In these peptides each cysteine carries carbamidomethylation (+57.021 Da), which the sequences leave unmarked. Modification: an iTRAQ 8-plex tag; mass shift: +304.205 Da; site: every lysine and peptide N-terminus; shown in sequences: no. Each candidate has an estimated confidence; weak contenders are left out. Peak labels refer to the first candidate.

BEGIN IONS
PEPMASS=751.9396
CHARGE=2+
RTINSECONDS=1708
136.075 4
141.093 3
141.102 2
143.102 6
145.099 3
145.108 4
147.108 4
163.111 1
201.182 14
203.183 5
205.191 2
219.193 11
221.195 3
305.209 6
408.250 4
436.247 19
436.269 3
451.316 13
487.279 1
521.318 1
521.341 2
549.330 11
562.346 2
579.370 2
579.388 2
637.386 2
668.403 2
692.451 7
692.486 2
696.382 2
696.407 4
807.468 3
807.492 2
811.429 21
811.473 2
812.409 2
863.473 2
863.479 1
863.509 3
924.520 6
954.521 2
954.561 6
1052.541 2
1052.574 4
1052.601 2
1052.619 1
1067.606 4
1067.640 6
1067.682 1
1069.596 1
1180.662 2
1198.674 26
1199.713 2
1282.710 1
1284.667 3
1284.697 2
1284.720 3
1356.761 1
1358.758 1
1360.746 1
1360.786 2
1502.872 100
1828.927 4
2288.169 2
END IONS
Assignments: y_1+ +K = 451.316, y_2+ +Q = 579.370, y_3+ +I = 692.451, y_4+ +D = 807.492, y_5+ +F = 954.561, y_6+ +L = 1067.640, b_1+ +M = 436.247, b_2+ +L = 549.330, b_3+ +F = 696.407, b_4+ +D = 811.429, b_5+ +I = 924.520, b_6+ +Q = 1052.574, y_2-NH3+ = 562.346, a_2+ = 521.341, a_3+ = 668.403, cleaved tag = 305.209
Sequence: MLFDIQK (99%)
Calculated mass: 1501.8788 Da
Intensity explained: 30%
Backbone bonds with an ion: 6 of 6
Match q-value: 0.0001
Precursor neutral mass: 1501.865 Da
Order not fixed by the main ion series: none

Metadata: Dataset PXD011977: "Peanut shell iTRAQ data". Sample origin: Arachis hypogaea. Sample details: run type: fraction series; material: shell; extract: high-pH reversed-phase peptide fraction; itraq channels: mixed treatment conditions. Peptides were produced with trypsin as the protease. The experiment used TripleTOF 5600 as its mass spectrometer.